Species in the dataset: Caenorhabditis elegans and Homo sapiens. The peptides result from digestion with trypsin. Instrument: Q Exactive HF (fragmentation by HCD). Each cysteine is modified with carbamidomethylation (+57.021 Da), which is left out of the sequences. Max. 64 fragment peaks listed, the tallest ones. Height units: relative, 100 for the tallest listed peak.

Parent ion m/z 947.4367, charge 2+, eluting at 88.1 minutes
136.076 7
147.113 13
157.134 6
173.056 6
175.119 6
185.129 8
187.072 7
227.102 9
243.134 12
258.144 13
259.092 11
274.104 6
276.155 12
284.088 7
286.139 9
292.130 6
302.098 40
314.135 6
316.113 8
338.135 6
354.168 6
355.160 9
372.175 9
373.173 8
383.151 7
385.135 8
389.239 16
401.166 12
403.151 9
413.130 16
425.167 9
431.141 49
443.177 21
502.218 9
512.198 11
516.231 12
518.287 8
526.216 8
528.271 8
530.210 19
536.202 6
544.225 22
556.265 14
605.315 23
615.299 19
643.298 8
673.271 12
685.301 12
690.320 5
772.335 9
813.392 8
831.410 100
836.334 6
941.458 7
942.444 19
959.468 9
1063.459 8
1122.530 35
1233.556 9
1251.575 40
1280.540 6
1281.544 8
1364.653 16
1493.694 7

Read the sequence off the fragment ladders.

The neutral mass calculated from the precursor m/z 947.4367 and charge 2+ is 1892.859 Da.

y fragments, read from the C-terminus, starting with one water and one proton (19.018):
y1 147.113: +128.095 = K
y2 276.155: +129.042 = E
y3 389.239: +113.084 = L/I
y4 518.287: +129.048 = E
y5 605.315: +87.028 = S
y7 831.410: +226.095 = a gap that may be E + P (this step gives no order)
y8 959.468: +128.058 = Q
y9 1122.530: +163.062 = Y
y10 1251.575: +129.045 = E
y11 1364.653: +113.078 = L/I
y12 1493.694: +129.041 = E
Interval from the last y ion to the full peptide (MH+): 400.17 = an unassigned stretch

The b series goes from the N-terminus, and its starting value is a proton (1.007):
b? 401.166: +400.159 = an unassigned stretch
b? 530.210: +129.044 = E
b? 643.298: +113.088 = L/I
b? 772.335: +129.037 = E
b? 1063.459: +291.124 = a gap that may be Q + Y (this step gives no order)

The steps fix <gap 400.159>ELEYQ<gap 226.095>SELEK, where a mass stands for residues that they leave open. Mass does not tell L from I, so L stands for either.

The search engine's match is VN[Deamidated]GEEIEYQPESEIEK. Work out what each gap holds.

VN[Deamidated]GE accounts for the 400.159 gap (calc. 400.159).
PE accounts for the 226.095 gap (calc. 226.095).
Total: 1892.853 Da calculated, 1892.859 Da from the precursor.

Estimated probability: 98%
Fragment annotation: 136.076 is imm Y | 147.113 is y1 | 173.056 is internal-N[Deamidated]G | 187.072 is internal-GE | 227.102 is internal-PE | 243.134 is internal-EI | 258.144 is y2-H2O | 259.092 is internal-EE | 276.155 is y2 | 284.088 is internal-N[Deamidated]GE-H2O | 292.130 is internal-YQ | 302.098 is internal-N[Deamidated]GE | 314.135 is internal-PES | 316.113 is internal-GEE | 354.168 is internal-EEI-H2O | 355.160 is internal-QPE | 372.175 is internal-EEI | 373.173 is a4 | 389.239 is y3 | 401.166 is b4 | 431.141 is internal-N[Deamidated]GEE | 443.177 is internal-PESE | 502.218 is a5 | 512.198 is b5-H2O | 518.287 is y4 | 530.210 is b5 | 556.265 is internal-PESEI | 605.315 is y5 | 615.299 is a6 | 643.298 is b6 | 685.301 is internal-PESEIE | 772.335 is b7 | 813.392 is y7-H2O | 831.410 is y7 | 941.458 is y8-H2O | 942.444 is y8-NH3 | 959.468 is y8 | 1063.459 is b9 | 1122.530 is y9 | 1233.556 is y10-H2O | 1251.575 is y10 | 1364.653 is y11 | 1493.694 is y12